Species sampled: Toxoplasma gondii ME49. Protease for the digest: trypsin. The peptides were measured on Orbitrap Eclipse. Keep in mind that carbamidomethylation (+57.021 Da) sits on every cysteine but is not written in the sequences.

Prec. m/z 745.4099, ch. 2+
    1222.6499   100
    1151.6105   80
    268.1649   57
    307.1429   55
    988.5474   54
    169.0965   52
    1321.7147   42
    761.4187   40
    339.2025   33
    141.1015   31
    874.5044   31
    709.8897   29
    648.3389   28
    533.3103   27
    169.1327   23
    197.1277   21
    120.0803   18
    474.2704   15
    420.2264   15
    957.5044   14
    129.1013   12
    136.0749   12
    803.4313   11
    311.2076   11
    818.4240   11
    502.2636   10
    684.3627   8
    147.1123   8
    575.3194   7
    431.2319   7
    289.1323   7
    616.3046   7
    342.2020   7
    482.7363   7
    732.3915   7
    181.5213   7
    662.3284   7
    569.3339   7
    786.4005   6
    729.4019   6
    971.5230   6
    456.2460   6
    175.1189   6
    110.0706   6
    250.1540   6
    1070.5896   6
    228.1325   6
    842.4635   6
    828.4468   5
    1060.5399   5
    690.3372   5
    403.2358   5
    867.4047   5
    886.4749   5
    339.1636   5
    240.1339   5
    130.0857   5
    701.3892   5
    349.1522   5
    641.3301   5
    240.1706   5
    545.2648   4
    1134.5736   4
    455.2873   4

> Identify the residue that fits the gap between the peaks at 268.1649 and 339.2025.
The step is 71.0376; alanine (A) has residue mass 71.0371 and matches it.

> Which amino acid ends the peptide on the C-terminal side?
It is lysine (K).

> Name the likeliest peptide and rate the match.
#1 APVAYNLLDLICK (99%)

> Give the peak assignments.
y1 (147.11), y2 (307.14), y3 (420.23), y4 (533.31), y5 (648.34), y6 (761.42), y7 (874.50), y8 (988.55), y9 (1151.61), y10 (1222.65), y11 (1321.71), y12++ (709.89), b2 (169.10), b3 (268.16), b4 (339.20), b5 (502.26), b6 (616.30), b9 (957.50), b10 (1070.59), y1-H2O (129.10), y1-NH3 (130.09), y2-H2O (289.13), y8-NH3 (971.52), y9-NH3 (1134.57), b3-H2O (250.15), a2 (141.10), a3 (240.17), a4 (311.21), a5 (474.27), PV-CO internal (169.13), PV internal (197.13), NL internal (228.13), LLD internal (342.20), AYN internal (349.15), LLDL internal (455.29), NLLD internal (456.25), Imm-Y (136.07)

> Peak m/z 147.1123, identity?
m/z 147.1123 represents y1, namely the last residue (K), charge 1+.

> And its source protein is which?
RecQ-mediated genome instability protein 1 (TGME49_220260, S8F5M1), residues 371 to 383.